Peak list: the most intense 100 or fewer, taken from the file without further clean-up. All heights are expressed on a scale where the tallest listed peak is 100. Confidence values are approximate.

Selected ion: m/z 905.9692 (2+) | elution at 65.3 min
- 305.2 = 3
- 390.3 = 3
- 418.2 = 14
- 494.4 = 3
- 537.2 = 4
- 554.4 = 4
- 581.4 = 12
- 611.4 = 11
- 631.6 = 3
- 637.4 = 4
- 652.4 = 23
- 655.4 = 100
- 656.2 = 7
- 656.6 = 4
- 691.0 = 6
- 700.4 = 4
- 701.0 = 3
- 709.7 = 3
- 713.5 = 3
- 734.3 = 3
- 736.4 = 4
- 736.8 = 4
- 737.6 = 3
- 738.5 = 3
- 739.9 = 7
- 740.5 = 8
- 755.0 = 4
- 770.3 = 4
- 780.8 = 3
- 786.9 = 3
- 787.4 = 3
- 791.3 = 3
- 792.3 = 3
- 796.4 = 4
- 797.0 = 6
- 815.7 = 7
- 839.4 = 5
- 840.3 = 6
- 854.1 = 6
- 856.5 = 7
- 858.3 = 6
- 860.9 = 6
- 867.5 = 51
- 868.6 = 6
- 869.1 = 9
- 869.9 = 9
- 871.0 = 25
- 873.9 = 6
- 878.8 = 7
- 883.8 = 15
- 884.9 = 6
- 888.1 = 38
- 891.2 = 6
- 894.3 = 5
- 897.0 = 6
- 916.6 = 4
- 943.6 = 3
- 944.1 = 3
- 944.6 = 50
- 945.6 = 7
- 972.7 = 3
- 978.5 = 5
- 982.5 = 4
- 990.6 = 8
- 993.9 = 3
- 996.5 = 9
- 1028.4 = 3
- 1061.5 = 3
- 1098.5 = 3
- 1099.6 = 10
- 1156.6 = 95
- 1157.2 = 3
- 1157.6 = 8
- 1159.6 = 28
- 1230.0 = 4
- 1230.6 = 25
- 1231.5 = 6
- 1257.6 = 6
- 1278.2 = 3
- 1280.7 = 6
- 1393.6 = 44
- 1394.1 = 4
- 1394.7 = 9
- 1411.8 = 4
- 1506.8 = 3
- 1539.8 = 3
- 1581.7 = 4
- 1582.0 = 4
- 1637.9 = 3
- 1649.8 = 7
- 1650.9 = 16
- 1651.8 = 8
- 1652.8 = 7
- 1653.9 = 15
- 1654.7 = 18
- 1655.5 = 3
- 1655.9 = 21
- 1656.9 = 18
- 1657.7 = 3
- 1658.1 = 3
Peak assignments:
a1	390.3
b1	418.2
y6	554.4
b2	581.4
y7-18	637.4
b3	652.4
y7	655.4
y9	867.5
y9 iso1	868.6
b5	944.6
b5 iso1	945.6
y10-18	978.5
y10	996.5
b7	1156.6
y11	1159.6
y12	1230.6
y12 iso1	1231.5
b8	1257.6
y13	1393.6
b10	1411.8
b12	1539.8
Plausible peptides:
1. [TMTpro]-LYAYEPDTPGAGPR | firm
Formula: C76[13C]7H124N18[15N]2O25; Precursor mass error: +0.9 ppm; Intensity explained: 49%; Cleavages seen: 9 of 13; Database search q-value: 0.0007; Protein's organism: Streptomyces formicae; Order taken from the database: P6-D7, P9-G10, A11-G12, P13-R14

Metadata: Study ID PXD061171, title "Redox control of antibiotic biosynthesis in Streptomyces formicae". organism=Streptomyces formicae. Conditions of this sample: material: whole-cell biomass; medium: SFM agar; time: 5 days growth. Digestion of the proteins employed trypsin. Data were collected with CID fragmentation on Orbitrap Eclipse. Fragment masses are of low resolution, good to about 0.5 m/z.